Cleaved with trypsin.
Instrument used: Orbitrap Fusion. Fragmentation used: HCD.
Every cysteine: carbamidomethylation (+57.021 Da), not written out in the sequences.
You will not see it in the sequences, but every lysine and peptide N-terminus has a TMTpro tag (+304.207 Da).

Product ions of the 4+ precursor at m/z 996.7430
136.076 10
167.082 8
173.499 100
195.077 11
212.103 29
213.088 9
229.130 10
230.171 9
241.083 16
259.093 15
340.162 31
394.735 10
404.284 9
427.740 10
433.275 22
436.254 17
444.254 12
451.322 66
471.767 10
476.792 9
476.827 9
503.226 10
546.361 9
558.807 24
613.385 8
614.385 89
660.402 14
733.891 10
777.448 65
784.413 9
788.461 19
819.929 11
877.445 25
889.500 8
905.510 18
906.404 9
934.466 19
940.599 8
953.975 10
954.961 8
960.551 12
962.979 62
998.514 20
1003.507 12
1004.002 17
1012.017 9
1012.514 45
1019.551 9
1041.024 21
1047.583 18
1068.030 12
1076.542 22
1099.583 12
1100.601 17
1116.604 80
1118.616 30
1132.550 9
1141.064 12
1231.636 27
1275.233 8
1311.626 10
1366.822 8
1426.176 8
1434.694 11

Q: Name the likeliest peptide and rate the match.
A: QLNQTASAPNHTADNGVGAEEETLDPNQYYK, probability 0.99

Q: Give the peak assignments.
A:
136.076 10 immonium Y
167.082 8 ?
173.499 100 ?
195.077 11 ?
212.103 29 int(PN)
213.088 9 int(DP)
229.130 10 ?
230.171 9 ?
241.083 16 int(EE-H2O)
259.093 15 int(EE)
340.162 31 int(PNQ)
394.735 10 ?
404.284 9 ?
427.740 10 ?
433.275 22 b1
436.254 17 ?
444.254 12 ?
451.322 66 y1
471.767 10 ?
476.792 9 ?
476.827 9 ?
503.226 10 int(PNQY)
546.361 9 b2
558.807 24 y6(2+)
613.385 8 ?
614.385 89 y2
660.402 14 b3
733.891 10 b11(2+)
777.448 65 y3
784.413 9 b12(2+)
788.461 19 b4
819.929 11 b13(2+)
877.445 25 b14(2+)
889.500 8 ?
905.510 18 y4
906.404 9 ?
934.466 19 b15(2+)
940.599 8 ?
953.975 10 b16-H2O(2+)
954.961 8 ?
960.551 12 b6
962.979 62 b16(2+)
998.514 20 ?
1003.507 12 b17-H2O(2+)
1004.002 17 b17-NH3(2+)
1012.017 9 ?
1012.514 45 b17(2+)
1019.551 9 y5
1041.024 21 b18(2+)
1047.583 18 b7
1068.030 12 b19-NH3(2+)
1076.542 22 b19(2+)
1099.583 12 y6-NH3
1100.601 17 b8-H2O
1116.604 80 y6
1118.616 30 b8
1132.550 9 b20-NH3(2+)
1141.064 12 b20(2+)
1231.636 27 y7
1275.233 8 ?
1311.626 10 b23-H2O(2+)
1366.822 8 ?
1426.176 8 b25-NH3(2+)
1434.694 11 b25(2+)

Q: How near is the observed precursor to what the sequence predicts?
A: Expected m/z 996.7430; deviation 0.0 ppm.

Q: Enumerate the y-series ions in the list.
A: y1, y2, y3, y4, y5, y6 and y7.

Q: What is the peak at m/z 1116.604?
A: The ion y6 gives the peak at m/z 1116.604; it corresponds to the last 6 residues (PNQYYK), charge 1+.